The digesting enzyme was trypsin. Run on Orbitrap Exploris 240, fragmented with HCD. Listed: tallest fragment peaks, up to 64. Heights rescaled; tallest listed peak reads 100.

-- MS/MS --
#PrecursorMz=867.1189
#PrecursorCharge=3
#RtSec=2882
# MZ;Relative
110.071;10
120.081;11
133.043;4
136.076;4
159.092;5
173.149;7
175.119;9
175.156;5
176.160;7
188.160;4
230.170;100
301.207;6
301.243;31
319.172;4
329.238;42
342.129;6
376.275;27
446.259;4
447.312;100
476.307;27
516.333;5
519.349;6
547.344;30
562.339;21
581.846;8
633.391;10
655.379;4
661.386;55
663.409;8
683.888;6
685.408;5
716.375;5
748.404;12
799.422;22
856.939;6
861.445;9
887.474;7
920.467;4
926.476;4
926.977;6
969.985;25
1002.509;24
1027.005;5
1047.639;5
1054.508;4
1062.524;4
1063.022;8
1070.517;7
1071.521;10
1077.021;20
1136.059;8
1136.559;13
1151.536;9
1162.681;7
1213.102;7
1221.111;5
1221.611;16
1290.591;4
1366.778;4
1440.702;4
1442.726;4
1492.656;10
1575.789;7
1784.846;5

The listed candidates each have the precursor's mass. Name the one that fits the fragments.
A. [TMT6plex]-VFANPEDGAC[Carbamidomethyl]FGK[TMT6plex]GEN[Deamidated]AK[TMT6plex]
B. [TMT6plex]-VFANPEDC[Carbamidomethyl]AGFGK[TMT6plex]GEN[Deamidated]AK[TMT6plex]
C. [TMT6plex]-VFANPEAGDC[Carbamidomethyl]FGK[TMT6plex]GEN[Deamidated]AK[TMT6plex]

B
Matched b and y ion counts: 22 for A, 24 for B and 20 for C.

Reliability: very strong, 99%
Matched peaks: 447.312 -> y2, 230.170 -> whole tag, 661.386 -> b4, 329.238 -> b1, 301.243 -> a1, 547.344 -> b3, 476.307 -> b2, 376.275 -> y1, 969.985 -> y14^2, 1002.509 -> b7, 799.422 -> y11^2, 562.339 -> y3, 1077.021 -> b16^2, 1136.559 -> y17^2 13C, 748.404 -> y5, 120.081 -> immonium F, 633.391 -> a4, 861.445 -> precursor-NH3^3, 581.846 -> y7^2, 1136.059 -> y17^2, 1063.022 -> y16^2 13C, 1162.681 -> y7, 887.474 -> b6, 342.129 -> internal PED, 856.939 -> y12^2, 519.349 -> a3, 683.888 -> y9^2, 926.977 -> b13^2 13C, 1027.005 -> y15^2, 133.043 -> immonium C(cam), 655.379 -> y8^2, 1366.778 -> y9, 1062.524 -> y16^2, 1290.591 -> b10, 926.476 -> b13^2